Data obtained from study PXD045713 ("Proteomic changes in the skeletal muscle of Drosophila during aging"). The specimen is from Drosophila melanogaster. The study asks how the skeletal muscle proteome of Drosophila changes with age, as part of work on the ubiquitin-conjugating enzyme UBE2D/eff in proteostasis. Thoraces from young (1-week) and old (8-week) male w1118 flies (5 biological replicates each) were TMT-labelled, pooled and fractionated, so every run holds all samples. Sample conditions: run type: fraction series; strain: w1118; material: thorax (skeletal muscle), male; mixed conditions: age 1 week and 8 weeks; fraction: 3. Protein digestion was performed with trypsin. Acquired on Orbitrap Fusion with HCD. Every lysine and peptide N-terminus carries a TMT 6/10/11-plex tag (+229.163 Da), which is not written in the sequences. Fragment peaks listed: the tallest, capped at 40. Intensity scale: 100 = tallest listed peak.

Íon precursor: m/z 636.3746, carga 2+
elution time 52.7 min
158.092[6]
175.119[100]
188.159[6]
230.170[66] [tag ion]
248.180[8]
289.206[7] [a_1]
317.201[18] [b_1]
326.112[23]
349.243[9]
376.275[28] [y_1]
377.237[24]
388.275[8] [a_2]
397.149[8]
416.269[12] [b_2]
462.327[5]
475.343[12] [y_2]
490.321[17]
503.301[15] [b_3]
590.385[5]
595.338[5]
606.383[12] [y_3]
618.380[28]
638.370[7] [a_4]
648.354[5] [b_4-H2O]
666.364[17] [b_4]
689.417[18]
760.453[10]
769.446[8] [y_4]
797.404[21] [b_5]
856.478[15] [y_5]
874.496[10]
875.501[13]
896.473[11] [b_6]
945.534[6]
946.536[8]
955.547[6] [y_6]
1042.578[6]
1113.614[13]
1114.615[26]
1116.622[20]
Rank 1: SVSYMVK (very strong, 99%)
PTMs: only the fixed ones
Elemental formula: C52[13C]8H100N10[15N]2O15S
Intensity explained: 42%
Bond coverage: 6 of 6
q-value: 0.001
Species: Drosophila melanogaster
Measured neutral mass: 1270.735 Da